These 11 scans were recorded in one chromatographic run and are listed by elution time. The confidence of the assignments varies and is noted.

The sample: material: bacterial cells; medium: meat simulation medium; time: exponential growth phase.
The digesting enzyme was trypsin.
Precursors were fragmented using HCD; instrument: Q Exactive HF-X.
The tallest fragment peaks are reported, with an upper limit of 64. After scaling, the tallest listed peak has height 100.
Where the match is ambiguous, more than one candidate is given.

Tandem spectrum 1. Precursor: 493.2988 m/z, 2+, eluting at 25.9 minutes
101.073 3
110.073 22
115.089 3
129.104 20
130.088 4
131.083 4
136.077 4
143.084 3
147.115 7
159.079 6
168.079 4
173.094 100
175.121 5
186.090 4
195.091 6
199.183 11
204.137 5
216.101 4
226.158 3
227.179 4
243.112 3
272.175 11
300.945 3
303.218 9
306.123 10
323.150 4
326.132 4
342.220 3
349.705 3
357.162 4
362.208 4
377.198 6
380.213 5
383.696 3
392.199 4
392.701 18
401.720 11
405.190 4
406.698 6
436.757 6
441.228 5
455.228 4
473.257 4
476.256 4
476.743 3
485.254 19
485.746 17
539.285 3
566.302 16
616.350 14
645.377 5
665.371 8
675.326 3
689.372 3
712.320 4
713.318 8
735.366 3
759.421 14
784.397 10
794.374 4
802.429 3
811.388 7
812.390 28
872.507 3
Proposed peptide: ILNQVDKR
ID confidence: 90%
Elemental formula: C42H76N14O13
Precursor error: +11.6 ppm
Observed mass: 984.583 Da
Order not shown by the fragments: Q4-D6
Fragment assignments: {"175.121": "y1", "303.218": "y2", "645.377": "y5", "759.421": "y6", "380.213": "y6^2", "872.507": "y7", "436.757": "y7^2", "227.179": "b2", "665.371": "b6-H2O", "199.183": "a2", "101.073": "imm(Q)"}
Likely also present: QGHVGFGTGK (2+, m/z 494.26): y1 147.115, b2 186.090, y2 204.137, b3 323.150, y4 362.208, y6 566.302, y8 802.429

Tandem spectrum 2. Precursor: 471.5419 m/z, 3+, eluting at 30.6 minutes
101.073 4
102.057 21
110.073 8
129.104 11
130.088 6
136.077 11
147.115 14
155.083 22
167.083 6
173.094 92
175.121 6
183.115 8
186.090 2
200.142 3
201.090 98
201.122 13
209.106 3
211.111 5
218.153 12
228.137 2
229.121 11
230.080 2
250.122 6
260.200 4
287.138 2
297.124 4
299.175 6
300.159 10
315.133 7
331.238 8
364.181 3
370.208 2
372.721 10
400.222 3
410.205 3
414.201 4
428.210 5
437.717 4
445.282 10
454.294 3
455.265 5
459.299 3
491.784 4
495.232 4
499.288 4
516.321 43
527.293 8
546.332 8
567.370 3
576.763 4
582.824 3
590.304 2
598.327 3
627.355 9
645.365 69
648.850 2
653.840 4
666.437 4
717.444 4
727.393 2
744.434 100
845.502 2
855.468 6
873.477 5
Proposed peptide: EMYDFHDKGDR
ID confidence: 90%
Elemental formula: C60H85N17O21S
Precursor error: +15.0 ppm
Observed mass: 1411.604 Da
Order not shown by the fragments: E1-M2, H6-D10
Fragment assignments: {"175.121": "y1", "364.181": "y6^2", "437.717": "y7^2", "495.232": "y8^2", "576.763": "y9^2", "287.138": "y5-NH3^2", "102.057": "a1", "110.073": "imm(H)", "136.077": "imm(Y)"}

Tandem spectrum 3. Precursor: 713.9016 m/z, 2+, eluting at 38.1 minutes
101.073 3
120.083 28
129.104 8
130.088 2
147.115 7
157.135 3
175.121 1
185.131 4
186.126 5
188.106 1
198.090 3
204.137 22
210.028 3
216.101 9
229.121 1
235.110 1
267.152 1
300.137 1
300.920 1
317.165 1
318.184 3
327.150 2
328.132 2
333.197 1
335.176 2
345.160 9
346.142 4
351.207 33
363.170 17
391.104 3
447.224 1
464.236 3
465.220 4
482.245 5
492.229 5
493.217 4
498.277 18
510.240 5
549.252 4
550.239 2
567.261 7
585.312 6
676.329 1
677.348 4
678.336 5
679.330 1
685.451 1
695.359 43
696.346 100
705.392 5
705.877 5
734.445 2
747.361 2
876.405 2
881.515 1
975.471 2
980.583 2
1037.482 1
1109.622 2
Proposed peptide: NPRPAVVFVENGK
ID confidence: 99%
Elemental formula: C64H103N19O18
Precursor error: +11.1 ppm
Observed mass: 1425.789 Da
Order not shown by the fragments: N1-V6
Fragment assignments: {"147.115": "y1", "204.137": "y2", "447.224": "y4", "318.184": "b6^2", "734.445": "b7", "881.515": "b8", "980.583": "b9", "1109.622": "b10", "129.104": "y1-H2O", "130.088": "y1-NH3", "186.126": "y2-H2O", "676.329": "y6-NH3", "705.392": "prec-NH3^2", "120.083": "imm(F)"}

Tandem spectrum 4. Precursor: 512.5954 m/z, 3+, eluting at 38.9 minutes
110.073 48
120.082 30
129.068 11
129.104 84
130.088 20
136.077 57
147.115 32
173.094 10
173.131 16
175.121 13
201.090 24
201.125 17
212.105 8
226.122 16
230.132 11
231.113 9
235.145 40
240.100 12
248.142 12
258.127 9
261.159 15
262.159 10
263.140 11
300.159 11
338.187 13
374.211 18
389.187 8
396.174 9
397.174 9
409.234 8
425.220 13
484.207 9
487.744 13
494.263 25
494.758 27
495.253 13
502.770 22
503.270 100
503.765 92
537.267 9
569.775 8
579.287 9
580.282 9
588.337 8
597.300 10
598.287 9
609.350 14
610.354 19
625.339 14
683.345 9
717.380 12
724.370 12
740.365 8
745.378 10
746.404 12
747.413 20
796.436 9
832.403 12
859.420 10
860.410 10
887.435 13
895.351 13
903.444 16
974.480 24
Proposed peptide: VYAEVAADEHIYR
ID confidence: 99%
Elemental formula: C69H102N18O22
Precursor error: +14.8 ppm
Observed mass: 1534.764 Da
Order not shown by the fragments: V1-Y2, A3-V5, H10-I11
Fragment assignments: {"175.121": "y1", "338.187": "y2", "588.337": "y4", "717.380": "y5", "832.403": "y6", "903.444": "y7", "974.480": "y8", "487.744": "y8^2", "263.140": "b2", "235.145": "a2", "300.159": "internal-AEV", "110.073": "imm(H)", "136.077": "imm(Y)"}
Likely also present: EQAAHNFDISSYR (3+, m/z 513.25): y3 425.220, y5 625.339, y6 740.365, y7 887.435

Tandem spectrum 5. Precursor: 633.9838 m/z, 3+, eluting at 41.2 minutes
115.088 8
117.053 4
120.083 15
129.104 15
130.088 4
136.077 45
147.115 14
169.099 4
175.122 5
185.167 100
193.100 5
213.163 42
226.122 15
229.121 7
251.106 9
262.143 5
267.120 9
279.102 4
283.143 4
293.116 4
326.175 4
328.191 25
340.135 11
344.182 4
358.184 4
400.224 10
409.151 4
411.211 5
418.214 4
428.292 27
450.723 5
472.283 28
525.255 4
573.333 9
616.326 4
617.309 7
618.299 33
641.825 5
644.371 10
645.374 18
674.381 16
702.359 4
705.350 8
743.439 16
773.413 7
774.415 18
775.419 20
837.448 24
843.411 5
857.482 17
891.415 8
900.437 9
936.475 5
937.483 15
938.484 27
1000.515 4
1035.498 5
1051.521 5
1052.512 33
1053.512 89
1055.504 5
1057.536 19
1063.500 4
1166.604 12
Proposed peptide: SMKGDVPQGYYTTPLDK
ID confidence: 99%
Elemental formula: C84H130N20O28S
Precursor error: +11.1 ppm
Observed mass: 1898.930 Da
Order not shown by the fragments: S1-V6, P14-L15
Fragment assignments: {"147.115": "y1", "262.143": "y2", "472.283": "y4", "573.333": "y5", "674.381": "y6", "837.448": "y7", "1000.515": "y8", "1057.536": "y9", "641.825": "y11^2", "618.299": "b6", "358.184": "b7^2", "843.411": "b8", "900.437": "b9", "450.723": "b9^2", "1063.500": "b10", "129.104": "y1-H2O", "130.088": "y1-NH3", "283.143": "internal-PQG", "326.175": "internal-PLD", "400.224": "internal-KGDV", "136.077": "imm(Y)"}

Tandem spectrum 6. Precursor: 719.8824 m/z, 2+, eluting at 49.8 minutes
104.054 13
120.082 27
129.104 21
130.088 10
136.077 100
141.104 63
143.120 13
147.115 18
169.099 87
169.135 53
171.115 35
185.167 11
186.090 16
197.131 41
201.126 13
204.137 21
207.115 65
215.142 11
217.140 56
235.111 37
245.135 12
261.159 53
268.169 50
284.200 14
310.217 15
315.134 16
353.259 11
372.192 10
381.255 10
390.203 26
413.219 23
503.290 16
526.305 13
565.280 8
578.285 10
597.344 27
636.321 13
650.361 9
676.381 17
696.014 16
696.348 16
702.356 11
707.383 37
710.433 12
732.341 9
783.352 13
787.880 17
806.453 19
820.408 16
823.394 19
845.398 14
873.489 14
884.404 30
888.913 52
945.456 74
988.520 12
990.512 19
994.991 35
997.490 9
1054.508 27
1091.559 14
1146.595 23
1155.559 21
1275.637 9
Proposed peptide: VALTGLTM[Oxidation]AENFR
ID confidence: 90%
Elemental formula: C62H103N17O20S
Precursor error: +15.0 ppm
Observed mass: 1437.750 Da
Order not shown by the fragments: V1-A2, E10-R13
Fragment assignments: {"565.280": "y4", "636.321": "y5", "783.352": "y6", "884.404": "y7", "997.490": "y8", "1054.508": "y9", "1155.559": "y10", "578.285": "y10^2", "171.115": "b2", "284.200": "b3", "820.408": "y7-CH4SO", "990.512": "y9-CH4SO", "1091.559": "y10-CH4SO", "143.120": "a2", "104.054": "imm(M)", "120.082": "imm(F)"}
Likely also present: YAGQEVSFEGTDYLALHEK (3+, m/z 719.69): y1 147.115, b2 235.111, y3 413.219, y4 526.305, y5 597.344, y6 710.433, y7 873.489, y8 988.520, y10 1146.595, y11 1275.637

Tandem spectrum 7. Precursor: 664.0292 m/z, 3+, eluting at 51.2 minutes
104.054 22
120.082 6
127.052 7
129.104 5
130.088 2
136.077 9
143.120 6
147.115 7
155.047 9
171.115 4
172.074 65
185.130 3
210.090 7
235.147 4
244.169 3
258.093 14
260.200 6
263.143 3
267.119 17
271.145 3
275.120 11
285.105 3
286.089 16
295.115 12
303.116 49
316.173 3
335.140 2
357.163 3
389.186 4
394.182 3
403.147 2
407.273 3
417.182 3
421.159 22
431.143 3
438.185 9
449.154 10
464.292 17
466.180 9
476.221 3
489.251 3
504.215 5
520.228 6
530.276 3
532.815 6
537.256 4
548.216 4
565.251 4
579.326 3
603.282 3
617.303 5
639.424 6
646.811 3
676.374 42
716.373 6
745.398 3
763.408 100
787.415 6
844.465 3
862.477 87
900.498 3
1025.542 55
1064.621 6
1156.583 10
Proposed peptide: AVM[Oxidation]GFSIGFPAQEPGIKPK
ID confidence: 70%
Other candidates: AVMGFSIGYPAQEPGIKPK (20%)
Another sequence also explains some of the peaks.
Observed mass: 1989.066 Da
Fragment assignments (best match): {"147.115": "y1", "244.169": "y2", "639.424": "y6", "1064.621": "y10", "532.815": "y10^2", "171.115": "b2", "129.104": "y1-H2O", "130.088": "y1-NH3", "357.163": "b4-H2O", "143.120": "a2", "104.054": "imm(M)", "120.082": "imm(F)"}
Likely also present: GNMYVSPDGFLK (2+, m/z 664.33): b2 172.074, y2 260.200, b3 303.116, y3 407.273, y4 464.292, b4 466.180, b5 565.251, y6 676.374, y7 763.408, y8 862.477, y9 1025.542, y10 1156.583

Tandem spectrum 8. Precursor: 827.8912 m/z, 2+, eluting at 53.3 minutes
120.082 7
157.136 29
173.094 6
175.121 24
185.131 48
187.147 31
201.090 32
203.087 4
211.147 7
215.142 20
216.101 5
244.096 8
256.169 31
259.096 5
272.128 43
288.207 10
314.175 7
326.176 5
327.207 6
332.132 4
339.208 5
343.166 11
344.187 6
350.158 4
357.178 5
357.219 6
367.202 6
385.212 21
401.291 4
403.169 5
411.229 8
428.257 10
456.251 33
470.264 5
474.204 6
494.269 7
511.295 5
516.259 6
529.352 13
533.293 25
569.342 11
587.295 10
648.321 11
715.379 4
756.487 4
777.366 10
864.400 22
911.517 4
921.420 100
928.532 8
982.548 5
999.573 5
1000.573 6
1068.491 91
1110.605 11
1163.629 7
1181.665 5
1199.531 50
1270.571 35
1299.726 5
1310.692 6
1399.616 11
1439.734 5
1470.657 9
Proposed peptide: ALAEAMFGSEDNMIR
ID confidence: 99%
Elemental formula: C69H111N19O24S2
Precursor error: +11.3 ppm
Observed mass: 1653.768 Da
Order not shown by the fragments: A1-L2, N12-M13
Fragment assignments: {"175.121": "y1", "288.207": "y2", "533.293": "y4", "648.321": "y5", "777.366": "y6", "864.400": "y7", "921.420": "y8", "1068.491": "y9", "1199.531": "y10", "1270.571": "y11", "1399.616": "y12", "1470.657": "y13", "185.131": "b2", "256.169": "b3", "385.212": "b4", "456.251": "b5", "587.295": "b6", "367.202": "b4-H2O", "157.136": "a2", "357.219": "a4", "428.257": "a5", "173.094": "internal-AE-CO", "201.090": "internal-AE", "203.087": "internal-AM", "272.128": "internal-AEA", "314.175": "internal-LAE", "332.132": "internal-EAM", "350.158": "internal-AMF", "403.169": "internal-AEAM", "474.204": "internal-DNMI", "120.082": "imm(F)"}

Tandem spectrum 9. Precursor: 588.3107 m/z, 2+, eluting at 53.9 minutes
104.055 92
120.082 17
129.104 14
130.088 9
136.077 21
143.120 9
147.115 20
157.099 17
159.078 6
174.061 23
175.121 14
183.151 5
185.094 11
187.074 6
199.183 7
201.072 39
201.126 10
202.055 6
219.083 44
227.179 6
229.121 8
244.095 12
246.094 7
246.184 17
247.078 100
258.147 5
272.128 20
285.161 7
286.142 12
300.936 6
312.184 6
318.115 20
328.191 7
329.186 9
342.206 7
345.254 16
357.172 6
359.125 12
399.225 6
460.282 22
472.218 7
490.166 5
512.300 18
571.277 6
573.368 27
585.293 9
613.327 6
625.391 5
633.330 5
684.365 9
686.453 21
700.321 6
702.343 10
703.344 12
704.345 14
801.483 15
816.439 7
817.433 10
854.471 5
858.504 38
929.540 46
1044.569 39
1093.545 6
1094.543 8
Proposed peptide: MDAGDIIDVVK
ID confidence: 99%
Elemental formula: C50H86N12O18S
Precursor error: +14.0 ppm
Observed mass: 1174.607 Da
Order not shown by the fragments: none
Fragment assignments: {"147.115": "y1", "246.184": "y2", "345.254": "y3", "460.282": "y4", "573.368": "y5", "686.453": "y6", "801.483": "y7", "858.504": "y8", "929.540": "y9", "1044.569": "y10", "247.078": "b2", "318.115": "b3", "490.166": "b5", "129.104": "y1-H2O", "130.088": "y1-NH3", "219.083": "a2", "159.078": "internal-DA-CO", "187.074": "internal-DA", "199.183": "internal-II-CO", "201.126": "internal-DI-CO", "227.179": "internal-II", "229.121": "internal-DI", "244.095": "internal-DAG", "286.142": "internal-GDI", "328.191": "internal-IDV", "342.206": "internal-DII", "359.125": "internal-DAGD", "104.055": "imm(M)"}

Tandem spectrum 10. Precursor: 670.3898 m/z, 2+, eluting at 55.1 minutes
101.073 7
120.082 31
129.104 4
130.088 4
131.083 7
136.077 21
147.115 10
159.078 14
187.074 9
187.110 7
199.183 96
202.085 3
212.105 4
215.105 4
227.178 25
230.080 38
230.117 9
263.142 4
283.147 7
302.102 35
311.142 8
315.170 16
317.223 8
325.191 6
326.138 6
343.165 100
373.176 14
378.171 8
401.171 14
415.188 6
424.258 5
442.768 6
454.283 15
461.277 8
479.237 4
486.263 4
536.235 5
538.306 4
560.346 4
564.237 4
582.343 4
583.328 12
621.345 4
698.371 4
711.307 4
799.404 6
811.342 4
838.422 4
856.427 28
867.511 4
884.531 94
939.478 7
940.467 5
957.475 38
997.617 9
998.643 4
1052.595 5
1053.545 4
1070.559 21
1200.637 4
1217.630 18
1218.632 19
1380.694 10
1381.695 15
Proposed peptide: NDLIPNLVNTVK
ID confidence: 99%
Elemental formula: C59H102N16O19
Precursor error: +10.7 ppm
Observed mass: 1338.765 Da
Order not shown by the fragments: N1-D2, P5-L7, N9-V11
Fragment assignments: {"147.115": "y1", "461.277": "y4", "560.346": "y5", "884.531": "y8", "442.768": "y8^2", "997.617": "y9", "230.080": "b2", "343.165": "b3", "129.104": "y1-H2O", "130.088": "y1-NH3", "867.511": "y8-NH3", "326.138": "b3-NH3", "202.085": "a2", "315.170": "a3", "325.191": "internal-IPN", "424.258": "internal-PNLV", "538.306": "internal-PNLVN"}

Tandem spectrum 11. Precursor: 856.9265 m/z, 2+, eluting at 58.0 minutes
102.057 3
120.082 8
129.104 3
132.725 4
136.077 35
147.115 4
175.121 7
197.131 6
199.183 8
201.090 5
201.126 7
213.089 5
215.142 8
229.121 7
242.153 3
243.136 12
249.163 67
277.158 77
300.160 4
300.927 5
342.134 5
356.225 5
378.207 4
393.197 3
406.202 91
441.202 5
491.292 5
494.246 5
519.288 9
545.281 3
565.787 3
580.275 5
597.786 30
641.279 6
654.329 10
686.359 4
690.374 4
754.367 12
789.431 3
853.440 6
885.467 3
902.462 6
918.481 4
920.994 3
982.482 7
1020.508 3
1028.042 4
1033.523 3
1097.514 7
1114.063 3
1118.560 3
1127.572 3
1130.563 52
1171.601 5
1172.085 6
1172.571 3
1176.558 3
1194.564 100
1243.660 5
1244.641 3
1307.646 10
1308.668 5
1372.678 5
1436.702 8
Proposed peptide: YLELPDEVLM[Oxidation]TSMR
ID confidence: 99%
Elemental formula: C74H121N17O25S2
Precursor error: +13.0 ppm
Observed mass: 1711.838 Da
Order not shown by the fragments: Y1-L2, S12-M13
Fragment assignments: {"175.121": "y1", "393.197": "y3", "494.246": "y4", "641.279": "y5", "754.367": "y6", "853.440": "y7", "982.482": "y8", "1097.514": "y9", "1194.564": "y10", "597.786": "y10^2", "1307.646": "y11", "654.329": "y11^2", "1436.702": "y12", "277.158": "b2", "406.202": "b3", "519.288": "b4", "690.374": "y6-CH4SO", "918.481": "y8-CH4SO", "1130.563": "y10-CH4SO", "1176.558": "y10-H2O", "565.787": "y10-CH4SO^2", "249.163": "a2", "378.207": "a3", "491.292": "a4", "201.126": "internal-EV-CO", "213.089": "internal-PD", "215.142": "internal-LE-CO", "229.121": "internal-EV", "243.136": "internal-LE", "342.134": "internal-PDE", "356.225": "internal-LEL", "441.202": "internal-PDEV", "102.057": "imm(E)", "136.077": "imm(Y)"}